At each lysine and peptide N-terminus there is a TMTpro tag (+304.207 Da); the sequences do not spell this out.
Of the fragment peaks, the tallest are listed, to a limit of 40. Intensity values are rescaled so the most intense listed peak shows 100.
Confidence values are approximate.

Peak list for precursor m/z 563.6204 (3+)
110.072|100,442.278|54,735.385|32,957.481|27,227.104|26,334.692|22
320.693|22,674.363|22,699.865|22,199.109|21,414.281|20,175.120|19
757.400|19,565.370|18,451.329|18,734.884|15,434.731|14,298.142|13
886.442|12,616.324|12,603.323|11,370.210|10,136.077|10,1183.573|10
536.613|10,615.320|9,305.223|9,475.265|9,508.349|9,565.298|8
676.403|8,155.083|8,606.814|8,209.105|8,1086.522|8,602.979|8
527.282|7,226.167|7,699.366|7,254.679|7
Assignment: HPEAEM[Oxidation]AQNSVR [high, 99%]
Elemental formula: C63[13C]7H114N20[15N]2O24S; Mass error: +7.2 ppm; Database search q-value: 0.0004; Organism: Mus musculus; Stretches of unproven order: P2-E3, N9-V11
Labelled peaks:
* 110.072 = imm. H
* 442.278 = b(1)
* 957.481 = y(9)-CH4SO
* 227.104 = int PE
* 334.692 = b(3)++
* 674.363 = y(6)
* 199.109 = int PE-CO
* 414.281 = a(1)
* 175.120 = y(1)
* 757.400 = y(7)-CH4SO
* 434.731 = b(5)++
* 298.142 = int PEA
* 886.442 = y(8)-CH4SO
* 603.323 = y(5)
* 370.210 = b(4)++
* 1183.573 = y(11)-CH4SO
* 475.265 = y(4)
* 1086.522 = b(7)

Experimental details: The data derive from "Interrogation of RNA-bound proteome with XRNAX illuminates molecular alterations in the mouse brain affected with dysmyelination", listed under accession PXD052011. organism=Mus musculus. Sample details: material: whole brain. The digestion used trypsin. Fragmentation was carried out by HCD, with Q Exactive HF-X as the instrument.